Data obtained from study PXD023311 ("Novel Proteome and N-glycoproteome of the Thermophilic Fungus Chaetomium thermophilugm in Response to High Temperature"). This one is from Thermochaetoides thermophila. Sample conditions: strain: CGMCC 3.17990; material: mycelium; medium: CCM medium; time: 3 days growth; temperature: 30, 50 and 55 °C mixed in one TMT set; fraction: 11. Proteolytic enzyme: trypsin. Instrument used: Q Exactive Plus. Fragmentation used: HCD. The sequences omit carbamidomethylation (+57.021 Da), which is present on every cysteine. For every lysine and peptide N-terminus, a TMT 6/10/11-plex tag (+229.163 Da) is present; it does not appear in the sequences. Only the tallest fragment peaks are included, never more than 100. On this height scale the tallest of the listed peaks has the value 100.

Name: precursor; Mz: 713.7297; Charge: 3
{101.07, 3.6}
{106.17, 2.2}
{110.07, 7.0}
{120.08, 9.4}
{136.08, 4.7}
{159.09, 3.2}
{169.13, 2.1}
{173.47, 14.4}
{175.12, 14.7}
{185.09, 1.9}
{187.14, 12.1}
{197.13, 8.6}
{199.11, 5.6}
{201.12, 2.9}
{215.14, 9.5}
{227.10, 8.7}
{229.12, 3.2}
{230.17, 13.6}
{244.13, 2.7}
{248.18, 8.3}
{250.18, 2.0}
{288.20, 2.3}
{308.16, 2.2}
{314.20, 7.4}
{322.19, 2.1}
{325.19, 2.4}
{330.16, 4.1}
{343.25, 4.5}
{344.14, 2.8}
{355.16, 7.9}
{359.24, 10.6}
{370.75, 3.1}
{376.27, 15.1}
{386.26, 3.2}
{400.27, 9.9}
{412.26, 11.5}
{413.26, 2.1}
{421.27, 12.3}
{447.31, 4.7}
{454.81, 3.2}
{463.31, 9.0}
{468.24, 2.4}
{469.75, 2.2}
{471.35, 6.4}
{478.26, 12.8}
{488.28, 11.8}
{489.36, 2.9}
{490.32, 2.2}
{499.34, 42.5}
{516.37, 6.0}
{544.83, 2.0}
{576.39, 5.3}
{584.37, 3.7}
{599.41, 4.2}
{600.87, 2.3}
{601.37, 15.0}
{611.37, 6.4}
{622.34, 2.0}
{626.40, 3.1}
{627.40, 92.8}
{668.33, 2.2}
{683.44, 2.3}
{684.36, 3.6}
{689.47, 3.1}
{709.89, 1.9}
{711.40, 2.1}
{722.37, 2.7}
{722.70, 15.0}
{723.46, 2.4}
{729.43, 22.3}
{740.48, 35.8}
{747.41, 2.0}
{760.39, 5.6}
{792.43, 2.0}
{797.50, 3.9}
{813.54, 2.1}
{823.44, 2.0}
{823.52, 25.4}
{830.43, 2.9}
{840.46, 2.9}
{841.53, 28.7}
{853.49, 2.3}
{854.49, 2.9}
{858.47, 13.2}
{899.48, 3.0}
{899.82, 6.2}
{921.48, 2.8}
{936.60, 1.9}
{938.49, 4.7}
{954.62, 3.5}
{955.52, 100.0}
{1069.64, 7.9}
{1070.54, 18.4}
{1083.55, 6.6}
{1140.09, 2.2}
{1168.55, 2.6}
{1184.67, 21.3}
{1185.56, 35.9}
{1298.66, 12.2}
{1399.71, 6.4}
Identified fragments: [(955.52, "y(8)"), (627.40, "b(4)"), (499.34, "b(3)"), (740.48, "b(5)"), (841.53, "b(6)"), (823.52, "b(6)-H2O"), (729.43, "y(6)"), (1184.67, "b(9)"), (1070.54, "y(9)"), (601.37, "y(5)"), (175.12, "y(1)"), (230.17, "intact tag"), (858.47, "y(7)"), (478.26, "y(8)(2+)"), (1298.66, "y(11)"), (187.14, "internal-IT-CO"), (488.28, "y(4)"), (359.24, "y(3)"), (400.27, "b(2)"), (215.14, "internal-IT"), (227.10, "internal-PE"), (197.13, "internal-IT-H2O"), (355.16, "internal-PEQ"), (1069.64, "b(8)"), (471.35, "a(3)"), (1399.71, "y(12)"), (199.11, "internal-PE-CO"), (938.49, "y(8)-NH3"), (343.25, "b(1)"), (599.41, "a(4)"), (330.16, "internal-TID"), (101.07, "immonium Q"), (954.62, "b(7)"), (229.12, "internal-ID"), (840.46, "y(7)-H2O"), (201.12, "internal-ID-CO"), (344.14, "internal-IDD"), (1168.55, "y(10)-NH3"), (468.24, "internal-PEQL"), (723.46, "b(5)-NH3"), (288.20, "y(2)"), (469.75, "y(8)-NH3(2+)"), (668.33, "internal-PEQLEA"), (813.54, "a(6)"), (936.60, "b(7)-H2O")]
Ranked matches:
  LGVQITIDDPEQLEAIR: 99%
Mods: only the fixed ones; Formula: C91[13C]4H160N23[15N]O31; Theoretical neutral mass: 2138.1786 Da; Share of listed intensity explained: 69%; Bond coverage: 16 of 16; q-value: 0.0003; Taxon: Chaetomium thermophilum; Measured neutral mass: 2138.167 Da; Stretches of unproven order: none